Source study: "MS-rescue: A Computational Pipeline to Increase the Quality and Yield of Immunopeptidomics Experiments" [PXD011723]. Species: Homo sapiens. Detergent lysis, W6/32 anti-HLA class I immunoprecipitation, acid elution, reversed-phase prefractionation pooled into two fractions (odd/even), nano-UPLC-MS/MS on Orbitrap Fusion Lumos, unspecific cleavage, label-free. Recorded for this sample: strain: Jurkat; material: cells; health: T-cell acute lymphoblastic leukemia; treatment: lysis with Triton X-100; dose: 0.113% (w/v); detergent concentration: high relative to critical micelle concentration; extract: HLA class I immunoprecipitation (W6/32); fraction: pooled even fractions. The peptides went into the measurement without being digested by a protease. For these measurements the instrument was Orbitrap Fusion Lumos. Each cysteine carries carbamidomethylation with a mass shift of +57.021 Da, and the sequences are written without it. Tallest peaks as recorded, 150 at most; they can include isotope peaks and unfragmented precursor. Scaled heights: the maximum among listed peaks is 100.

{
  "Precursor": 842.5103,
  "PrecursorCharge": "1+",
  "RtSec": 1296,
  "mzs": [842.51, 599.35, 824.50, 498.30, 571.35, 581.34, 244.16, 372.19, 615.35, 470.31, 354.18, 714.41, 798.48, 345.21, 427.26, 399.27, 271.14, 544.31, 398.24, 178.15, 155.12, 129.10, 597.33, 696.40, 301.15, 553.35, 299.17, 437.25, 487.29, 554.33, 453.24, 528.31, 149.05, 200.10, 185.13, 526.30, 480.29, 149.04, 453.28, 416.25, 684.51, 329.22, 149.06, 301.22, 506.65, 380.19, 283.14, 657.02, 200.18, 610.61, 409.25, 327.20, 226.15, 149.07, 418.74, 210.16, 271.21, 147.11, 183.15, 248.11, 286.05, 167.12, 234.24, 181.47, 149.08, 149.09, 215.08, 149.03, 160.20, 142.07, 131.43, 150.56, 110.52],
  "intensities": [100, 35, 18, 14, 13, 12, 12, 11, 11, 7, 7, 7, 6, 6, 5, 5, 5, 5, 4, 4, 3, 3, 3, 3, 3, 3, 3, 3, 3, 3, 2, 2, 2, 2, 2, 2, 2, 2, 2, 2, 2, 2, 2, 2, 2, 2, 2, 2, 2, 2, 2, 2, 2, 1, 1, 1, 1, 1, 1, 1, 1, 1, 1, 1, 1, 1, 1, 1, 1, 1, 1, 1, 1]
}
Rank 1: KVAGAATPK - secure
Mods: none
Formula: C37H67N11O11
Theoretical neutral mass: 841.5022 Da
Error: +1.0 ppm
Backbone bonds with an ion: 8 of 8
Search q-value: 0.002
Protein match: Histone H1.3 (H1-3, P16402)
Species: Homo sapiens
Peak assignments: 129.10 (y1-H2O) | 147.11 (y1) | 200.10 (int(AGA)) | 200.18 (a2) | 226.15 (y2-H2O) | 244.16 (y2) | 271.14 (int(AGAA)) | 271.21 (a3) | 299.17 (int(VAGA)) | 301.15 (int(GAAT)) | 327.20 (y3-H2O) | 345.21 (y3) | 398.24 (y4-H2O) | 399.27 (a5) | 409.25 (b5-H2O) | 416.25 (y4) | 427.26 (b5) | 470.31 (a6) | 480.29 (b6-H2O) | 487.29 (y5) | 498.30 (b6) | 526.30 (y6-H2O) | 544.31 (y6) | 571.35 (a7) | 581.34 (b7-H2O) | 597.33 (y7-H2O) | 599.35 (b7) | 615.35 (y7) | 696.40 (b8) | 714.41 (y8) | 824.50 (p-H2O) | 842.51 (p)